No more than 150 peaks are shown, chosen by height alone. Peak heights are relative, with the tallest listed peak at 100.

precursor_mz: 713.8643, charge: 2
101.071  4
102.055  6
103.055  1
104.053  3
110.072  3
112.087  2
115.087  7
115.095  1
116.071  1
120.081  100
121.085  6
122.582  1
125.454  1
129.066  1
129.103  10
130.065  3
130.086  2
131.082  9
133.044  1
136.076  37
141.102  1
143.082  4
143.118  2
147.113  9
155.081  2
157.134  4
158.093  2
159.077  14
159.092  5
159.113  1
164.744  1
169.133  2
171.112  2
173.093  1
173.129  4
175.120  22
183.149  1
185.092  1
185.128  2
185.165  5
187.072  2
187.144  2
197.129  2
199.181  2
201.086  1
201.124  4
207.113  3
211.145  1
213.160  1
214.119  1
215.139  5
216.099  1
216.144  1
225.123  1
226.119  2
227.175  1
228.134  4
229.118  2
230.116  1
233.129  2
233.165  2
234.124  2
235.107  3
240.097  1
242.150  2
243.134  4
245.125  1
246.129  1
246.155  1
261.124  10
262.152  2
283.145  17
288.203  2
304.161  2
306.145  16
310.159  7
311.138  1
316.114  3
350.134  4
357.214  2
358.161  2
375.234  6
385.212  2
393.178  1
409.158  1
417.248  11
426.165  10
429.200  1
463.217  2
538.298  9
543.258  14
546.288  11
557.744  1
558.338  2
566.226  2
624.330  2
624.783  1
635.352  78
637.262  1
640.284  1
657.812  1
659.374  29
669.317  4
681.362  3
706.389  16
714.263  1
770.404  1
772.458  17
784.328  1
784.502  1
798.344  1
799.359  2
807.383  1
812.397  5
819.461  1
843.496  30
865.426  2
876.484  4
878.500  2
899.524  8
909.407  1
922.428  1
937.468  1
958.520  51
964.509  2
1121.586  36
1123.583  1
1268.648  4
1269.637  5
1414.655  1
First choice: SAFYDALLELER (secure)
Formula: C65H99N15O21 | Theoretical neutral mass: 1425.7140 Da | Precursor mass error: +0.0 ppm | Bond coverage: 10 of 11 | Neutral mass: 1425.714 Da | Residues the ladder does not order: S1-A2
Fragment ions: 102.055 (Imm-E) | 112.087 (Imm-R-NH3) | 120.081 (Imm-F) | 121.085 (Imm-F isotope) | 131.082 (a2+) | 136.076 (Imm-Y) | 157.134 (internal AL-CO) | 158.093 (y1-NH3+) | 159.077 (b2+) | 175.120 (y1+) | 185.128 (internal AL) | 187.072 (internal DA) | 199.181 (internal LL-CO) | 215.139 (internal LE-CO) | 216.144 (internal LE-CO isotope) | 225.123 (internal LE-H2O) | 227.175 (internal LL) | 243.134 (internal LE) | 283.145 (internal FY-CO) | 304.161 (y2+) | 306.145 (b3+) | 311.138 (internal FY) | 350.134 (internal YDA) | 417.248 (y3+) | 426.165 (internal FYD) | 463.217 (internal YDAL) | 546.288 (y4+) | 566.226 (b5-H2O+) | 637.262 (b6-H2O+) | 659.374 (y5+) | 772.458 (y6+) | 843.496 (y7+) | 958.520 (y8+) | 1121.586 (y9+) | 1268.648 (y10+)

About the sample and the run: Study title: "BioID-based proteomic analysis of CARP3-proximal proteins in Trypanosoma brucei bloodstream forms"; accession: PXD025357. Sample organism: Trypanosoma brucei. Sample conditions: material: cells; time: bloodstream form. Cleavage enzyme: trypsin. For these measurements the instrument was Q Exactive. Fragments with a clear isotope pattern were recalculated as singly charged ions.